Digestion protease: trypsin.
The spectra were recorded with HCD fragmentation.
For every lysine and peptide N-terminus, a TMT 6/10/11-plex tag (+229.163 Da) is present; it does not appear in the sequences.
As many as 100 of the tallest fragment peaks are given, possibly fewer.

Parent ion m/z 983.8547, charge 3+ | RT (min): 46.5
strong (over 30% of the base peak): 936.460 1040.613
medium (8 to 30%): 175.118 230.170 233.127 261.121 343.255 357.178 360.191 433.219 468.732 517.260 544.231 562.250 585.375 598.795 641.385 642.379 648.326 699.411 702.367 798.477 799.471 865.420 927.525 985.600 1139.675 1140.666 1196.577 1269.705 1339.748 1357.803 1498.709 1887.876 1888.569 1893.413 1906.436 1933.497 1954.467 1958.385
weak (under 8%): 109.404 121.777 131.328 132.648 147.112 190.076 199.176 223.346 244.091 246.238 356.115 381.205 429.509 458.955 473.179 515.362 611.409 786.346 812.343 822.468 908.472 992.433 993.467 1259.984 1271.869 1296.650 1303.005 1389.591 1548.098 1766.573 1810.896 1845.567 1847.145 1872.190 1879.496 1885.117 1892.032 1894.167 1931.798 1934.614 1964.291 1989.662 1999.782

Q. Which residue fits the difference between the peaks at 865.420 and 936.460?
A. Gap 71.040: alanine (A), residue mass 71.037.

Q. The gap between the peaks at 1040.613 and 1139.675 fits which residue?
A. Gap of 99.062 observed, consistent with residue mass 99.068 for valine (V).

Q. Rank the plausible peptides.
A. NSPSSYAPYVSDIAEVIEVNPLTVR
P(correct): 99%

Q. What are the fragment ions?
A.
y1 +R	175.12
y5	585.38
y6 +N	699.41
y7 +V	798.48
y8 +E	927.53
y9 +I	1040.61
y10 +V	1139.68
y12 +AE	1339.75
b5	702.37
b6 +Y	865.42
b7 +A	936.46
b9 +PY	1196.58
b15	1810.90
int. PYV	360.19
int. PYVSD	562.25
cleaved tag	230.17

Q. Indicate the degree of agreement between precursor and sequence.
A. The calculated m/z equals 983.8517; accordingly, the error equals +3.0 ppm.

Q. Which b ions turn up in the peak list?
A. b5, b6, b7, b9 and b15.

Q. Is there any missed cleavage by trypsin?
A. Zero.

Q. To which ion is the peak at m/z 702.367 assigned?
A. The peak at m/z 702.367 is assigned to b5, which represents the first 5 residues (NSPSS), charge 1+.